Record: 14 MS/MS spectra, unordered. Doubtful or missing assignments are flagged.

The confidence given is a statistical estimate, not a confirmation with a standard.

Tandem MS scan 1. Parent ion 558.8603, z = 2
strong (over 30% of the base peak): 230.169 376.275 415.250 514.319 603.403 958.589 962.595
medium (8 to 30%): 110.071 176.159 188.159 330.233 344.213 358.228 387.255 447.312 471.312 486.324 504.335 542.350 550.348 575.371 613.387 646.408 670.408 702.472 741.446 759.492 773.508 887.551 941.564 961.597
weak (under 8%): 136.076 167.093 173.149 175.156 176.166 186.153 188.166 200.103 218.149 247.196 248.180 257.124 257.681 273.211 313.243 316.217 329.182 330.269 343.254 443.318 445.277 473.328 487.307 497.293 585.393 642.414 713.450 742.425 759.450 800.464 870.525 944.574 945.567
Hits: {"[+229.1629]-LQAAAGK[+229.1629]": "30%", "[+229.1629]-LQAAGAK[+229.1629]": "20%", "anything else": "50%"}
Two adjacent residues could be the other way round.
Neutral mass: 1115.706 Da
Marked peaks (top candidate):
376.275 y1+
504.335 y3+
575.371 y4+
646.408 y5+
343.254 b1+
471.312 b2+
542.350 b3+
613.387 b4+
741.446 b6+
486.324 y3-H2O+
487.307 y3-NH3+
443.318 a2+
585.393 a4+
713.450 a6+
550.348 precursor-NH3++
200.103 internal AAG
230.169 tag ion

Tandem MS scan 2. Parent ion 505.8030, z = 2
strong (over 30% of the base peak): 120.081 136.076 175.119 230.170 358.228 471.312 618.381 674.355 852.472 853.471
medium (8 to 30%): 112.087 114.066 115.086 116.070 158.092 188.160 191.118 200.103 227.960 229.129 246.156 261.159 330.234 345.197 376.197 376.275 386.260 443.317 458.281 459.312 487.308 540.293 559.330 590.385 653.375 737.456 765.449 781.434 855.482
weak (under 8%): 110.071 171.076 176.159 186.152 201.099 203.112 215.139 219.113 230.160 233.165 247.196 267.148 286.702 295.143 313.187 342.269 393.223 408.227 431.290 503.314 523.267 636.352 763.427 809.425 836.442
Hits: {"[+229.1629]-LGAFFAR": "30%", "anything else": "70%"}
Neutral mass: 1009.591 Da
Marked peaks:
175.119 y1+
246.156 y2+
393.223 y3+
540.293 y4+
471.312 b3+
618.381 b4+
765.449 b5+
158.092 y1-NH3+
229.129 y2-NH3+
376.197 y3-NH3+
523.267 y4-NH3+
443.317 a3+
590.385 a4+
737.456 a5+
112.087 immonium R-NH3
120.081 immonium F
230.170 tag ion

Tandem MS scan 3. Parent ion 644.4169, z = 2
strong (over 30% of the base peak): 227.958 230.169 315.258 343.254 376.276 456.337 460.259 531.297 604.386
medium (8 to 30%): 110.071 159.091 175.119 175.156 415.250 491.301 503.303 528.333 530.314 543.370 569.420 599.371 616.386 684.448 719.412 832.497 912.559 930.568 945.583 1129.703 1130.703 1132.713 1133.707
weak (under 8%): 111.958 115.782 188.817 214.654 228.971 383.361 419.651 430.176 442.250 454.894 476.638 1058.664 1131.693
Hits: no reliable match
Neutral mass: 1286.819 Da

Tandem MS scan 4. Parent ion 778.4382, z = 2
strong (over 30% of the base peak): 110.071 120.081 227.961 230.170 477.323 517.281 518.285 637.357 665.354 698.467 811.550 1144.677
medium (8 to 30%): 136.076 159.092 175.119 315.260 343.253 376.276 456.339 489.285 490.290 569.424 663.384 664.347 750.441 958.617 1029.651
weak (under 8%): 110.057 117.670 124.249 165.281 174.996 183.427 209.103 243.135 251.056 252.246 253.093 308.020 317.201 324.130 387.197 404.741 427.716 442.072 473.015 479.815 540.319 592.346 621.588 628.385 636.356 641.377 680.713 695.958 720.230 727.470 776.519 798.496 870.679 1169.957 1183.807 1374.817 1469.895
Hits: no confident match
Neutral mass: 1554.862 Da

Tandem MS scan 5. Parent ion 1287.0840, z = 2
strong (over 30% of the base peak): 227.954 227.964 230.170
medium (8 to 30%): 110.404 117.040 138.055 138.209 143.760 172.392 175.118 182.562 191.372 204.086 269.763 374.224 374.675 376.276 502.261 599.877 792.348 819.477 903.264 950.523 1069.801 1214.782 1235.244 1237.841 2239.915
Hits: no peptide assigned
Neutral mass: 2572.153 Da

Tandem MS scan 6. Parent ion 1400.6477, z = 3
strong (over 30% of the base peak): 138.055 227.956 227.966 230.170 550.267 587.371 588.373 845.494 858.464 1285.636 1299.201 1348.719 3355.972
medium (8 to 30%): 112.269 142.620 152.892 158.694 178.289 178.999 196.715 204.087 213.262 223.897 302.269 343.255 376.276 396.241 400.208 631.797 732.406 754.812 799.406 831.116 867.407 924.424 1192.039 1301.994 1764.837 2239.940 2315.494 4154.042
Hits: {"[+229.1629]-NFGNHWNYQGASQNLC[+57.0215]SEVYSGTAPNSEPETSAVVR": "60%", "anything else": "40%"}
Neutral mass: 4198.921 Da
Marked peaks:
858.464 y8+
1285.636 y12+
1764.837 y17+
799.406 b5+
400.208 b5++
550.267 b7++
631.797 b8++
867.407 b13++
924.424 b14++
230.170 tag ion

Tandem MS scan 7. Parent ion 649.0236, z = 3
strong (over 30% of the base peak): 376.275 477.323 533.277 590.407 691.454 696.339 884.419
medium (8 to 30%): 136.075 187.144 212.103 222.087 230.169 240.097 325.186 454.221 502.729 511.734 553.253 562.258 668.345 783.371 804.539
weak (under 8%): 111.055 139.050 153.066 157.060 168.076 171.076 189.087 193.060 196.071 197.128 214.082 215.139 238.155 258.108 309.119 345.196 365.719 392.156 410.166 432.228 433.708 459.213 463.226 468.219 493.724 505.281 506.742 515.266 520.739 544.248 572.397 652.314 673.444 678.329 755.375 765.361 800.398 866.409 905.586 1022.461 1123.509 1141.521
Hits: no reliable match
Neutral mass: 1944.049 Da

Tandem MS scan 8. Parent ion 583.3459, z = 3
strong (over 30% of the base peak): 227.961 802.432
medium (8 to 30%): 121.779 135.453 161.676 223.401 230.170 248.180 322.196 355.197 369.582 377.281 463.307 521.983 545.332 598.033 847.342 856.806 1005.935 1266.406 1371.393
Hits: {"[+229.1629]-ALMQELLAWSK[+229.1629]": "60%", "anything else": "40%"}
Neutral mass: 1747.016 Da
Marked peaks:
463.307 y2+
545.332 b3+
802.432 b5+
230.170 tag ion

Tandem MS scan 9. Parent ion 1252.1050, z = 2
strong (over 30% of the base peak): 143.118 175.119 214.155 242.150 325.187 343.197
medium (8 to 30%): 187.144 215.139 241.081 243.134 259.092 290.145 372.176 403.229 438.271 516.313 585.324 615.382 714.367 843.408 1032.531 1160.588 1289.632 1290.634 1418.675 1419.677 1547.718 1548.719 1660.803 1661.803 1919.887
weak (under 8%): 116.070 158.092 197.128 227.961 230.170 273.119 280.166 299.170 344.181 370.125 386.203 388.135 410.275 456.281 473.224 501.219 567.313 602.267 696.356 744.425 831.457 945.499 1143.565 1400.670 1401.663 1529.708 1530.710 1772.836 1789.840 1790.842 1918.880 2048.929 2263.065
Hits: none found
Neutral mass: 2502.195 Da

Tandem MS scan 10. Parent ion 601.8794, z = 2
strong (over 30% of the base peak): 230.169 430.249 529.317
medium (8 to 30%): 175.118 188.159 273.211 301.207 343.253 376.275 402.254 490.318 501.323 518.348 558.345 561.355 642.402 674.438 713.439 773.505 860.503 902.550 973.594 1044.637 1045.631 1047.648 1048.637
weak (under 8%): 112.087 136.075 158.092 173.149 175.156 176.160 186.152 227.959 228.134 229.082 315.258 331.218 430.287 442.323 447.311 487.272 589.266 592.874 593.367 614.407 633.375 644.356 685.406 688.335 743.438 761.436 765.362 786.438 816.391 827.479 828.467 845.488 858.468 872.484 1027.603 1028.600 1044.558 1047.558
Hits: {"[+229.1629]-AEVIANK[+229.1629]": "85%", "anything else": "15%"}
Mods: a TMT 6/10/11-plex tag on the N-terminus and a TMT 6/10/11-plex tag on K7
Molecular formula: C48[13C]8H97N11[15N]2O15
Neutral mass: 1201.744 Da
Marked peaks:
376.275 y1+
490.318 y2+
561.355 y3+
674.438 y4+
773.505 y5+
902.550 y6+
301.207 b1+
430.249 b2+
529.317 b3+
642.402 b4+
713.439 b5+
827.479 b6+
273.211 a1+
402.254 a2+
501.323 a3+
614.407 a4+
592.874 precursor-H2O++
593.367 precursor-NH3++
230.169 tag ion

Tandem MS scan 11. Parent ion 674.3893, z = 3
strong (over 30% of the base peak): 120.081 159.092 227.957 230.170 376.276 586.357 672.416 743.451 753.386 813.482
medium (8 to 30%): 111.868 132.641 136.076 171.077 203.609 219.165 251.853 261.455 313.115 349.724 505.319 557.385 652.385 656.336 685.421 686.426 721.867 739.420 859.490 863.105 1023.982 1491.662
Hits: {"[+229.1629]-WGLVQLLNESFEK[+229.1629]": "95%"}
Mods: a TMT 6/10/11-plex tag on the N-terminus and a TMT 6/10/11-plex tag on K13
Molecular formula: C89[13C]8H151N19[15N]2O25
Neutral mass: 2020.146 Da
Marked peaks:
376.276 y1+
505.319 y2+
652.385 y3+
739.420 y4+
586.357 b3+
685.421 b4+
813.482 b5+
120.081 immonium F
159.092 immonium W
230.170 tag ion

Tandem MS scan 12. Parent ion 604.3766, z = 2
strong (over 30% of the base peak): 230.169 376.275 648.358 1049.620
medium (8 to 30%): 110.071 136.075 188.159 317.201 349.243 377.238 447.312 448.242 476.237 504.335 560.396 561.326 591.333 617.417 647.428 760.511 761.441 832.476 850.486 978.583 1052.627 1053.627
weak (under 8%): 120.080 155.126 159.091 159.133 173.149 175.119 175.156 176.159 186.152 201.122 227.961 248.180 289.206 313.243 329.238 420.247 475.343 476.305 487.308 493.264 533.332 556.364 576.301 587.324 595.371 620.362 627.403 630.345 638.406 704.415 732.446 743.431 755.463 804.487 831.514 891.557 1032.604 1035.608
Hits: {"[+229.1629]-SMLSLAK[+229.1629]": "90%"}
Mods: a TMT 6/10/11-plex tag on the N-terminus and a TMT 6/10/11-plex tag on K7
Molecular formula: C48[13C]8H100N10[15N]2O14S
Neutral mass: 1206.739 Da
Marked peaks:
376.275 y1+
447.312 y2+
560.396 y3+
647.428 y4+
760.511 y5+
891.557 y6+
317.201 b1+
448.242 b2+
561.326 b3+
648.358 b4+
761.441 b5+
832.476 b6+
630.345 b4-H2O+
743.431 b5-H2O+
289.206 a1+
420.247 a2+
533.332 a3+
620.362 a4+
804.487 a6+
595.371 precursor-H2O++
230.169 tag ion

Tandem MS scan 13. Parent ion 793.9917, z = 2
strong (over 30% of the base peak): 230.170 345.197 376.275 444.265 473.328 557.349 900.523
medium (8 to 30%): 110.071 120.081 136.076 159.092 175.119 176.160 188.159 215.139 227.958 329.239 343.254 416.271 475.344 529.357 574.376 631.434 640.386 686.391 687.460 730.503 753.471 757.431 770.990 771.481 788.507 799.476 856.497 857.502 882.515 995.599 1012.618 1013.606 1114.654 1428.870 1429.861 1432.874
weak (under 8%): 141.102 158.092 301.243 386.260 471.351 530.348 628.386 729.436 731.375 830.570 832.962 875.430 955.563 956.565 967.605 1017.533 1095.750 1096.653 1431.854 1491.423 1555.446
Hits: unidentified
Neutral mass: 1585.969 Da

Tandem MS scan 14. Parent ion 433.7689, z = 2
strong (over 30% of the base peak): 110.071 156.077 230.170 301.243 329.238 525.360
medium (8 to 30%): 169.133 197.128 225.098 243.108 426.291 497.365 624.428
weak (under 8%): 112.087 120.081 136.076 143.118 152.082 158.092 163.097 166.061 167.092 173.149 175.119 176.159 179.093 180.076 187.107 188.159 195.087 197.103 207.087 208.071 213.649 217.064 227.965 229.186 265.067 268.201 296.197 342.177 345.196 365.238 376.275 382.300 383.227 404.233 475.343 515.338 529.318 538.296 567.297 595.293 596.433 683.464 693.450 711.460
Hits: no confident match
Neutral mass: 865.523 Da

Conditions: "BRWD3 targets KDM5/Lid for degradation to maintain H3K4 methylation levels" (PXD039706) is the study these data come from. organism=Drosophila melanogaster. Digestion enzyme: trypsin. Spectra were acquired by HCD fragmentation; the instrument was Orbitrap Fusion.